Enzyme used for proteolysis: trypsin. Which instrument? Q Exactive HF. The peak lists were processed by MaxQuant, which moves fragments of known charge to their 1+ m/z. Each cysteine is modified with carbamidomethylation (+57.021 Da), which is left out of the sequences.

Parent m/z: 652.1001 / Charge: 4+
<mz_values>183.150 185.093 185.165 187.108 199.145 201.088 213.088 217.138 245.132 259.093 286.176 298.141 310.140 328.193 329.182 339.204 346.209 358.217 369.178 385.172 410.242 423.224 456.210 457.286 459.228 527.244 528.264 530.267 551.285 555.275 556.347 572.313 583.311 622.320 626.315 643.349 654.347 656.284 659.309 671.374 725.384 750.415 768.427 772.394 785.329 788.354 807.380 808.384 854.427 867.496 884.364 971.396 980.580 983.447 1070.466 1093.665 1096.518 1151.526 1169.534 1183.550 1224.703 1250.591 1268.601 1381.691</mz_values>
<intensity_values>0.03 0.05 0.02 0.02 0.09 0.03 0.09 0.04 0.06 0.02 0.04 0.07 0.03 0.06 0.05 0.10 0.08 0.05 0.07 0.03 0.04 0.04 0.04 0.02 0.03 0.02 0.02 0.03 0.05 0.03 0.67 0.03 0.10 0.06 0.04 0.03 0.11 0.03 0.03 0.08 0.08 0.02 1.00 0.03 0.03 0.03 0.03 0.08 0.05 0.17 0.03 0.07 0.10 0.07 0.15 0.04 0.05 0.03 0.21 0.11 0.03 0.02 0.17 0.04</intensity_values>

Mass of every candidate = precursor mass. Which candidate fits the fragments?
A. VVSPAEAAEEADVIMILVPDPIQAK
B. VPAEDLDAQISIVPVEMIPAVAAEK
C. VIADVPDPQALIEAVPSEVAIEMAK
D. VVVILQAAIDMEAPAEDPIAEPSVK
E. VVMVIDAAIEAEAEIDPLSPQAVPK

Result: A, VVSPAEAAEEADVIMILVPDPIQAK. Matches (b and y ions) = 17 for A, 0 for B, 0 for C, 1 for D and 1 for E.

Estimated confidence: secure
Ion assignments: 185.09 (internal SP); 187.11 (internal VS); 199.15 (b2); 201.09 (internal AE); 213.09 (internal PD); 217.14 (internal IM-28); 245.13 (internal IM); 259.09 (internal EE); 286.18 (b3); 298.14 (internal PAE); 310.14 (internal PDP); 329.18 (y3-17); 339.20 (internal PIQ); 346.21 (y3); 358.22 (internal IMI); 369.18 (internal PAEA); 385.17 (internal SPAE); 410.24 (internal PIQA); 423.22 (internal PDPI); 457.29 (internal VIMI); 459.23 (internal DVIM); 551.29 (internal PDPIQ); 556.35 (y5); 583.31 (b6); 622.32 (internal PDPIQA); 654.35 (b7); 671.37 (y6); 725.38 (b8); 750.42 (y7-18); 768.43 (y7); 854.43 (b9); 867.50 (y8); 980.58 (y9); 1093.67 (y10); 1151.53 (b12-18); 1169.53 (b12); 1224.70 (y11); 1250.59 (b13-18); 1268.60 (b13); 1381.69 (b14)